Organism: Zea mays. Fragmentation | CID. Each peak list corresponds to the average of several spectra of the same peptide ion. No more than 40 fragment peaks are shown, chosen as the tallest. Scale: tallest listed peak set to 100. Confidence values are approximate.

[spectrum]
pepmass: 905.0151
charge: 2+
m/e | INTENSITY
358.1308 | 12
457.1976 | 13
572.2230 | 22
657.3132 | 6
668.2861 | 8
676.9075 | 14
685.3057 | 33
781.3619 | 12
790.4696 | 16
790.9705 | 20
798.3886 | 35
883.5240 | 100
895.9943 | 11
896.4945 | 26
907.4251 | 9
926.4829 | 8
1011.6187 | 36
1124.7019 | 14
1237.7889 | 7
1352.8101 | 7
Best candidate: NDQVDLLKPNATVILR [highly likely]
Chemical formula: C79H137N23O25
Calculated monoisotopic mass: 1808.0156 Da
Intensity explained: 98%
Cleavages seen: 7 of 15
Fragment annotation: {"b3": 358.1308, "b4": 457.1976, "b5": 572.2230, "a6": 657.3132, "b6-NH3": 668.2861, "y12²⁺": 676.9075, "b6": 685.3057, "b7-NH3": 781.3619, "y14²⁺": 790.4696, "y14²⁺ M+1": 790.9705, "b7": 798.3886, "y8": 883.5240, "p-H2O²⁺": 895.9943, "p-NH3²⁺": 896.4945, "b8": 926.4829, "y9": 1011.6187, "y10": 1124.7019, "y11": 1237.7889, "y12": 1352.8101}